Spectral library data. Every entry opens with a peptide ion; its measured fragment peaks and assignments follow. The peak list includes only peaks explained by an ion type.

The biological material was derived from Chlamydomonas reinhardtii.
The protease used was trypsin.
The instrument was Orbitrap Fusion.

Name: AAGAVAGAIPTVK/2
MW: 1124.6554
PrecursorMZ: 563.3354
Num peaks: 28
115.0867 85 a2
143.0816 115 b2
143.1179 43 internal-AV-28
147.1128 39 y1
171.1127 65 internal-AV
200.1030 468 b3
228.1344 94 internal-GAV
243.1452 261 a4
246.1809 65 y2
271.1400 563 b4
280.1653 61 internal-PTV-18
298.1759 63 internal-PTV
299.1713 198 internal-AGAV
342.2133 206 a5
370.2083 260 b5
413.2503 54 a6
426.2706 104 y4-18
441.2453 102 b6
444.2814 949 y4
498.2672 40 b7
557.3655 105 y5
569.3040 47 b8
628.4023 54 y6
685.4242 740 y7
756.4614 999 y8
855.5298 398 y9
926.5674 50 y10
983.5886 121 y11
ID confidence: confident